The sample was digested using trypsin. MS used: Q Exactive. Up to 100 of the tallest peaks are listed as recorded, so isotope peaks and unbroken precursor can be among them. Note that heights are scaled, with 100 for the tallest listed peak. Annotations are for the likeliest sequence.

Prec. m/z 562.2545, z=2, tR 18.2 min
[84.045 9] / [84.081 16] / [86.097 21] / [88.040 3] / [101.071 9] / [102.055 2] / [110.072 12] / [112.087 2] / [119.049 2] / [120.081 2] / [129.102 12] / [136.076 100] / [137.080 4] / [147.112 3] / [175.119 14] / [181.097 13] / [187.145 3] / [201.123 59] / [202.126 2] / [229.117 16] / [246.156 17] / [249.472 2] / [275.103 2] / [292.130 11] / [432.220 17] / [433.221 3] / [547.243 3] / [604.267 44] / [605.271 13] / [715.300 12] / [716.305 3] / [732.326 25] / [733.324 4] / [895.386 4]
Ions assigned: 175.119: y1 +R, 246.156: y2 +A, 432.220: y4 +GE, 547.243: y5 +D, 604.267: y6 +G, 732.326: y7 +Q, 895.386: y8 +Y, 229.117: b2 +DL, 715.300: y7-NH3, 88.040: a1, 201.123: a2, 292.130: int. YQ, 84.045: Imm-E-H2O, 86.097: Imm-L/I, 101.071: Imm-Q, 102.055: Imm-E, 112.087: Imm-R-NH3, 136.076: Imm-Y, 137.080: Imm-Y 13C, 202.126: a2 13C, 433.221: y4 13C, 605.271: y6 13C, 716.305: y7-NH3 13C, 733.324: y7 13C
Rank 1: DLYQGDGEAR
Match probability: 0.99
PTMs: none
Formula: C46H70N14O19
Calculated mass: 1122.4942 Da
Explained intensity: 86%
Bond coverage: 7 of 9
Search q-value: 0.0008
Residues the ladder does not order: D1-L2, G7-E8